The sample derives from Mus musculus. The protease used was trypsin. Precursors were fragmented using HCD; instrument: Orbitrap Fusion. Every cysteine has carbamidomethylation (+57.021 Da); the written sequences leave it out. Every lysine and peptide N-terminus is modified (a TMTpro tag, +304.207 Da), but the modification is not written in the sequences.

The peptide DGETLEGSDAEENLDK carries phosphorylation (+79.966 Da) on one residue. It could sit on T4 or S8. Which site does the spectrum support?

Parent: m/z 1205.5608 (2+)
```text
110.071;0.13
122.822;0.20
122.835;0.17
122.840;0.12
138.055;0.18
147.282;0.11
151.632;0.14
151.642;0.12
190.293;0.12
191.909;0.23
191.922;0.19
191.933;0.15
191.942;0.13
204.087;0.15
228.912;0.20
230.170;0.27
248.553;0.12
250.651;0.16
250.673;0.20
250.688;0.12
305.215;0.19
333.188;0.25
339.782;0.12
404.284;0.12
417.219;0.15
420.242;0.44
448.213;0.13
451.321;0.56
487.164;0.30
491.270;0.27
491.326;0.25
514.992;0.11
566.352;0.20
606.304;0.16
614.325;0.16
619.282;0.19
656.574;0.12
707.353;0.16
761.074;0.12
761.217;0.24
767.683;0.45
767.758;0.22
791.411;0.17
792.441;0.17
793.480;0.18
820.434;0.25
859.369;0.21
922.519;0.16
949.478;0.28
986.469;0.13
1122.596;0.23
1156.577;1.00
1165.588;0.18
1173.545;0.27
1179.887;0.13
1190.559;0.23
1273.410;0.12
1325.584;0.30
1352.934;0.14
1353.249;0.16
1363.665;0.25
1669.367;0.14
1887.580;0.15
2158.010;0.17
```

When tested against b4 at 707.353, b5 at 820.434 and b6 at 949.478, the placement at S8 holds and the placement at T4 does not. The modification lies on S8, hence DGETLEGS[Phospho]DAEENLDK.

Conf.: near certain, 99%
Annotation:
1156.577 → prec-98(2+)
451.321 → y1
420.242 → b1
949.478 → b6
1363.665 → y10-98
820.434 → b5
1190.559 → b9-98
1122.596 → y7
566.352 → y2
305.215 → tag ion
793.480 → y4
792.441 → a5
922.519 → y5
707.353 → b4
606.304 → b3